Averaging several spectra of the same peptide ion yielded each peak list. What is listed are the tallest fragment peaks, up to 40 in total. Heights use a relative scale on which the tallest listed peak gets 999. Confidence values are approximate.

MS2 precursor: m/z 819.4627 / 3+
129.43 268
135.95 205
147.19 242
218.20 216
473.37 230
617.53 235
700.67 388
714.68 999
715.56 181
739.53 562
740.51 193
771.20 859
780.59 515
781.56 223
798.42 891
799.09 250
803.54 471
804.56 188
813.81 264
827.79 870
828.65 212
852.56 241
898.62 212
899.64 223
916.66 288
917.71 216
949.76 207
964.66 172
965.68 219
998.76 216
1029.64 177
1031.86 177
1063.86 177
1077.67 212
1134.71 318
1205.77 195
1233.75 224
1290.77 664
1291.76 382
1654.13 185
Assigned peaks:
y(1) +K 147.19
y(2) +A 218.20
y(7) 803.54
y(8) +I 916.66
y(9) +L 1029.64
b(6) 780.59
b(8) +PS 964.66
b(9) +L 1077.67
b(10) +G 1134.71
b(11) +V 1233.75
b(12) +G 1290.77
b(13)^2 +H 714.68
b(14)^2 +L 771.20
b(15) +I 1654.13
b(15)^2 827.79
b(17)^2 +PM(+15.99) 949.76
b(19)^2 +VE 1063.86
y(8)-18 898.62
y(8)-17 899.64
b(5) or b(11)^2 617.53
y(11)-18 or a(11) 1205.77
precursor-18^3 813.81
b(6) iso1 781.56
y(7) iso1 804.56
y(8) iso1 917.71
b(12) iso1 1291.76
First choice: RTFVLYPSLGVGHLIPM(+15.99)VELAK, confident, 99%
Mods: oxidation on M17
Bonds covered: 13 of 21

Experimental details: This sample is of Zea mays origin. The technique used to fragment the peptides was HCD. MS2 resolution: low (0.5 m/z tolerance).